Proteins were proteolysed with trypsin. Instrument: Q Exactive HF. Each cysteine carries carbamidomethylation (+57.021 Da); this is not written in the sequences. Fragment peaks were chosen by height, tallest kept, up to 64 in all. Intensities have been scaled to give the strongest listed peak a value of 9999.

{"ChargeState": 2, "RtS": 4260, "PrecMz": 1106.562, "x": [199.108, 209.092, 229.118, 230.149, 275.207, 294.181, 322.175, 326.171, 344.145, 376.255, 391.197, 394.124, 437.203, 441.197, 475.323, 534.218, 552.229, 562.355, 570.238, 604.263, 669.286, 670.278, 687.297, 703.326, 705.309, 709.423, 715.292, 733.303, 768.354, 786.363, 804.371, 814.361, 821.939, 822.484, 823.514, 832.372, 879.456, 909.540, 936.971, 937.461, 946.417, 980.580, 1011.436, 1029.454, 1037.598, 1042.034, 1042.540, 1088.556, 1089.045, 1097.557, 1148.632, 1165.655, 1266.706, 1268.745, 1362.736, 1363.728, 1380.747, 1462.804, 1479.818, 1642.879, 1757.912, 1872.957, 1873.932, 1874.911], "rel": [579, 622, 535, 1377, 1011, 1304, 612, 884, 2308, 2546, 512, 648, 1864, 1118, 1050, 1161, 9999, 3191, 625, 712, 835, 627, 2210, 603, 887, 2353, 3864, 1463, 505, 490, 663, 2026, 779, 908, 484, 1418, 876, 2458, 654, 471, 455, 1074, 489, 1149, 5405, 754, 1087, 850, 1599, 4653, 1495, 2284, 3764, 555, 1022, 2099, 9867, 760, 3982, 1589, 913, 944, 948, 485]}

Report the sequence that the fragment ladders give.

The precursor at m/z 1106.562, charge 2+, has a neutral mass of 2211.109 Da.

We read the y series from the C-terminus, starting from water plus a proton (19.018):
y2 275.207: +256.189 = tentatively K + K
y3 376.255: +101.048 = T
y4 475.323: +99.068 = V
y5 562.355: +87.032 = S
y6 709.423: +147.068 = F
y8 909.540: +200.117 = a gap that could be L/I + S, or T + V
y9 980.580: +71.040 = A
y10 1037.598: +57.018 = G
y11 1165.655: +128.057 = Q
y12 1266.706: +101.051 = T
y13 1380.747: +114.041 = N
y14 1479.818: +99.071 = V
y15 1642.879: +163.061 = Y
y16 1757.912: +115.033 = D
Step from the last y ion to MH+: 454.20 = a gap, left open

Starting from a proton (1.007), the b series reads from the N-terminus:
b? 570.238: +569.231 = a gap, left open
b? 733.303: +163.065 = Y
b? 832.372: +99.069 = V
b? 946.417: +114.045 = N

Reading, N- to C-terminus: {454.20}DYVNTQGA{200.117}FSVT{256.189} (unresolved stretches are given as masses).

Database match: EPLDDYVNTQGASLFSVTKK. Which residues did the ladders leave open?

Gap 454.20 -> EPLD (454.206)
Gap 200.117 -> SL (200.116)
Gap 256.189 -> KK (256.190)
Peptide mass: 2211.106 Da (calculated).

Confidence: secure
Annotation:
199.108,a2
209.092,b2-18
229.118,LD internal
230.149,TK internal
275.207,y2
322.175,b3-18
326.171,PLD internal
344.145,LDD internal
376.255,y3
394.124,DDY internal
437.203,b4-18
441.197,PLDD internal
475.323,y4
552.229,b5-18
562.355,y5
570.238,b5
604.263,PLDDY internal
703.326,PLDDYV internal
705.309,a6
709.423,y6
715.292,b6-18
733.303,b6
814.361,b7-18
821.939,y15(2+)
832.372,b7
879.456,y16(2+)
909.540,y8
936.971,y17(2+)
946.417,b8
980.580,y9
1029.454,b9-18
1037.598,y10
1042.034,y19(2+)
1042.540,y19(2+)+i
1097.557,precursor-18(2+)
1148.632,y11-17
1165.655,y11
1266.706,y12
1362.736,y13-18
1363.728,y13-17
1380.747,y13
1479.818,y14
1642.879,y15
1757.912,y16